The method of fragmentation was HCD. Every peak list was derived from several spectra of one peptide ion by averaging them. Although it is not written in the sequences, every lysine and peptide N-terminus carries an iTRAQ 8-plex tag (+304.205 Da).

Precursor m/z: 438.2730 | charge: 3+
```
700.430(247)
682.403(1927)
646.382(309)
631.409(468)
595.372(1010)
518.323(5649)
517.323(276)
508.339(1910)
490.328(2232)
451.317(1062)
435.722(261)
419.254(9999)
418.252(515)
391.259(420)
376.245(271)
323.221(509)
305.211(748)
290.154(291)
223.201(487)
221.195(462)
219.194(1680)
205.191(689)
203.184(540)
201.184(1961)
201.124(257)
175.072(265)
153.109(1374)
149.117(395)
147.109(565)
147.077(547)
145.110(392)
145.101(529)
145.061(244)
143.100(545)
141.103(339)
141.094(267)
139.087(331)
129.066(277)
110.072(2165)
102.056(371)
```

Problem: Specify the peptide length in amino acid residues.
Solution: Peptide length = 7 residues.

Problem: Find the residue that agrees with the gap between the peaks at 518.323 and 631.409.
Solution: The observed gap, 113.086, agrees with the residue mass of leucine or isoleucine (L/I), 113.084.

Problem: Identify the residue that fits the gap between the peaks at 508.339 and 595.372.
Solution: Difference 87.033, in line with serine (S) (residue mass 87.032).

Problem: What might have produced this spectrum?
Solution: NVLSSGK (secure, 99%)

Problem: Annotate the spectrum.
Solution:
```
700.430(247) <b4-H2O>
682.403(1927) <y4>
646.382(309) <?>
631.409(468) <b3>
595.372(1010) <y3>
518.323(5649) <b2>
517.323(276) <?>
508.339(1910) <y2>
490.328(2232) <a2>
451.317(1062) <y1>
435.722(261) <?>
419.254(9999) <b1>
418.252(515) <?>
391.259(420) <a1>
376.245(271) <?>
323.221(509) <?>
305.211(748) <whole tag>
290.154(291) <?>
223.201(487) <?>
221.195(462) <?>
219.194(1680) <?>
205.191(689) <?>
203.184(540) <?>
201.184(1961) <?>
201.124(257) <internal-LS>
175.072(265) <internal-SS>
153.109(1374) <?>
149.117(395) <?>
147.109(565) <?>
147.077(547) <internal-SS-CO>
145.110(392) <?>
145.101(529) <?>
145.061(244) <internal-SG>
143.100(545) <?>
141.103(339) <?>
141.094(267) <?>
139.087(331) <?>
129.066(277) <?>
110.072(2165) <?>
102.056(371) <?>
```